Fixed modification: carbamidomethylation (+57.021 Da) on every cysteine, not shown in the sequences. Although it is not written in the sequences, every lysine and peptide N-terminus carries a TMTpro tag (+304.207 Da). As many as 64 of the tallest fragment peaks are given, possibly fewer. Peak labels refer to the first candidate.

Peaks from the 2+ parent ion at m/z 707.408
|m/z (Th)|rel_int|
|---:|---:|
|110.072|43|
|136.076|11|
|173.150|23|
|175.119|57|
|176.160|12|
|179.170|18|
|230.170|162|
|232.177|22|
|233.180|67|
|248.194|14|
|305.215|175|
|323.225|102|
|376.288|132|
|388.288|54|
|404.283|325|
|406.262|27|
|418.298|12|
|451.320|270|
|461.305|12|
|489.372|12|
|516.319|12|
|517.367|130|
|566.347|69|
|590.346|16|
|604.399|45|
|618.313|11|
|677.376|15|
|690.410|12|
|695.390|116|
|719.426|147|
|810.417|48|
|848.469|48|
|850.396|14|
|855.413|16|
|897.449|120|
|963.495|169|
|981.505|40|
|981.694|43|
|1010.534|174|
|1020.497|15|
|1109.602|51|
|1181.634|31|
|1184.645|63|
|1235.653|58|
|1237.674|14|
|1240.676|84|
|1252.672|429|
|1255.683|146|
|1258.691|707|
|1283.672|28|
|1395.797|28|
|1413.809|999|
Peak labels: y1 = 451.320 | y2 = 566.347 | y3 = 695.390 | y4 = 810.417 | y5 = 897.449 | y6 = 1010.534 | b1 = 404.283 | b2 = 517.367 | b3 = 604.399 | b4 = 719.426 | b5 = 848.469 | b6 = 963.495 | y3-18 = 677.376 | a1 = 376.288 | a2 = 489.372 | prec = 1413.809 | cleaved tag = 305.215
Leading candidate: VLSDEDK (99%)
Elemental formula: C49[13C]14H106N10[15N]4O21
Calculated monoisotopic mass: 1412.8008 Da
Matched intensity: 55%
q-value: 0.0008
Measured neutral mass: 1412.801 Da

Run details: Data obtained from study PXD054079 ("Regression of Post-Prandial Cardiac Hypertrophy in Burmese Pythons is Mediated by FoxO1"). Derived from Python bivittatus. Sample conditions: material: heart ventricle tissue; mixed: pooled feeding timepoints (TMT multiplex). Protein digestion was performed with trypsin. Acquired on Q Exactive HF-X. Peaks come from MaxQuant's processed lists, in which most multiply charged fragments are given as 1+.